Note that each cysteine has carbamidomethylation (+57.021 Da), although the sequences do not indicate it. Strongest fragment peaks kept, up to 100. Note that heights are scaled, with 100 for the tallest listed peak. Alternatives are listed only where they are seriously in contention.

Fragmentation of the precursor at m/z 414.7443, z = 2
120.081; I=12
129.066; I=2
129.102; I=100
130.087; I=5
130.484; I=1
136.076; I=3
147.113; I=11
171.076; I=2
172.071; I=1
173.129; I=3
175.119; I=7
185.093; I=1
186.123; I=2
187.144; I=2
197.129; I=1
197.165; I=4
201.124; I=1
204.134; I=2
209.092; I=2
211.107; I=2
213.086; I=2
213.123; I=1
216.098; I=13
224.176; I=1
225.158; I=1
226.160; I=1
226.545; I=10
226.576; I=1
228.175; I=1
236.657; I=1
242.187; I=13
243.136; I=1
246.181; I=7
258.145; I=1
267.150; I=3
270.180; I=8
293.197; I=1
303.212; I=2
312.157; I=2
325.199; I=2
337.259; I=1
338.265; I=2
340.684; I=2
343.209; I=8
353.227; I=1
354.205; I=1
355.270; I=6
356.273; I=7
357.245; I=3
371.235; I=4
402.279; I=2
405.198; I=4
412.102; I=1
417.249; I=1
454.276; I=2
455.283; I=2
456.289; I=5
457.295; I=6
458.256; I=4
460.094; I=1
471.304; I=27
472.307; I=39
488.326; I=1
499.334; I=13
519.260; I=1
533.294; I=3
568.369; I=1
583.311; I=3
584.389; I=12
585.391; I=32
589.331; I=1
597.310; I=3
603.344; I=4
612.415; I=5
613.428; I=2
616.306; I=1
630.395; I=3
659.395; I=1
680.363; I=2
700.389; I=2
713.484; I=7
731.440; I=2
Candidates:
  KIEPDVK [fairly confident, 90%]
Calculated monoisotopic mass: 827.4753 Da
Precursor error: -1.5 ppm
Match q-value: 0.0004
Protein match: Heavy metal-translocating P-type ATPase, Cd/Co/Hg/Pb/Zn-transporting (Ferpe_0668, H9UBA2)
Taxon: Fervidobacterium pennivorans
Stretches of unproven order: P4-D5
Ions assigned:
ion	m/z
y1-H2O	129.102
y1-NH3	130.087
y1	147.113
b2-H2O	224.176
b2-NH3	225.158
b2	242.187
y2	246.181
b3-NH3	354.205
b3	371.235
y4	458.256
b5	583.311
y6	700.389

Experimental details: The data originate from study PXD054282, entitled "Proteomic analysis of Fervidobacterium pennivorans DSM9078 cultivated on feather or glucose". The material is from Fervidobacterium pennivorans DSM 9078. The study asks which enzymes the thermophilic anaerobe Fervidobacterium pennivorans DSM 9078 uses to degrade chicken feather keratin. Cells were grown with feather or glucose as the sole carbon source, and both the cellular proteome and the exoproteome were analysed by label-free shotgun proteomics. Sample conditions: strain: DSM 9078; genome: CP003260. Protease used: trypsin. Acquisition instrument: Orbitrap Exploris 480.